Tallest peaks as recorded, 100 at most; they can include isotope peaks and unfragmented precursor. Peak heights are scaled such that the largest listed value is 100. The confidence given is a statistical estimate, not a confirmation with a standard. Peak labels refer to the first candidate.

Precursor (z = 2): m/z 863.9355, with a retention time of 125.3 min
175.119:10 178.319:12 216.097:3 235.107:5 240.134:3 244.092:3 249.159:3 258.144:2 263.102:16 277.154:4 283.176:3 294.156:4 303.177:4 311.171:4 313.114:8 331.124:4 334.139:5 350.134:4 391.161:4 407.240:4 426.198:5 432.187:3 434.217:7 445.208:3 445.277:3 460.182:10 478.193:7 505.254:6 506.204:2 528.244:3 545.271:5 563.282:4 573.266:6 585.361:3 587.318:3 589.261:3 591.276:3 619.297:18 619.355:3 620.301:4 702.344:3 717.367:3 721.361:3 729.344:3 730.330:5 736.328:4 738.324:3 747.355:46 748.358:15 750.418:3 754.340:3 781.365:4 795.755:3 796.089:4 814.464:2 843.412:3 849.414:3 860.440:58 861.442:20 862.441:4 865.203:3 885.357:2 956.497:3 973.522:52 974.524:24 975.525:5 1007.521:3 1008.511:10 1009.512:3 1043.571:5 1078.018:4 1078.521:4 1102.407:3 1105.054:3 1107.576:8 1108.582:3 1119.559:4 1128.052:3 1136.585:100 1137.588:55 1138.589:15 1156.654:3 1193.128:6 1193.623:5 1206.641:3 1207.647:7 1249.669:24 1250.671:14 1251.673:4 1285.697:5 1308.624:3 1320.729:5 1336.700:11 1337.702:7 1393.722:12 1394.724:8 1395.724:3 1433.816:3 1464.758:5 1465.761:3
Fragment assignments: 1136.585 (y9) | 860.440 (y7) | 1137.588 (y9 M+1) | 973.522 (y8) | 747.355 (y6) | 974.524 (y8 M+1) | 1249.669 (y10) | 861.442 (y7 M+1) | 619.297 (y5) | 263.102 (b2) | 1138.589 (y9 M+2) | 748.358 (y6 M+1) | 1250.671 (y10 M+1) | 1393.722 (y12) | 1336.700 (y11) | 460.182 (b5-H2O) | 175.119 (y1) | 1394.724 (y12 M+1) | 1337.702 (y11 M+1) | 434.217 (y3) | 478.193 (b5) | 573.266 (b6-H2O) | 505.254 (y4) | 235.107 (a2) | 334.139 (b3) | 975.525 (y8 M+2) | 730.330 (y6-NH3) | 1464.758 (y13) | 620.301 (y5 M+1) | 391.161 (b4) | 277.154 (int IY) | 1119.559 (y9-NH3) | 563.282 (a6) | 303.177 (y2) | 331.124 (int DAGS) | 1251.673 (y10 M+2) | 736.328 (b7-H2O) | 862.441 (y7 M+2) | 1465.761 (y13 M+1) | 216.097 (int AGS) | 956.497 (y8-NH3) | 240.134 (int GSI-H2O) | 591.276 (b6) | 1395.724 (y12 M+2) | 244.092 (int DAG) | 843.412 (y7-NH3) | 754.340 (b7) | 849.414 (b8-H2O) | 249.159 (int IY-CO) | 258.144 (int GSI)
Possible identities:
1. FDAGSIYLIQNAMQR (99%)
Chemical formula: C76H119N21O23S
Calculated mass: 1725.8508 Da
Bond coverage: 13 of 14

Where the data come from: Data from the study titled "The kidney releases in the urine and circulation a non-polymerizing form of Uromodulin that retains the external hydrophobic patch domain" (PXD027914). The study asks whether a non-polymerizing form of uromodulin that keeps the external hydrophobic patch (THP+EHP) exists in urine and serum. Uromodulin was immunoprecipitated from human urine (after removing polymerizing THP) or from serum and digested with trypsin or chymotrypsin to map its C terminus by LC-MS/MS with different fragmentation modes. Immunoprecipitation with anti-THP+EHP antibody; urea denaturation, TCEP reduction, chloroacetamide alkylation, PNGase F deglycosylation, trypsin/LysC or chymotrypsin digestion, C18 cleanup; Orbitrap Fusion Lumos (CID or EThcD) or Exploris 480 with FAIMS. Recorded for this sample: organism: Homo sapiens; method: Orbitrap Fusion Lumos, trypsin digest, EThcD. Enzymatic digestion was performed using trypsin. Fragmentation was done with HCD.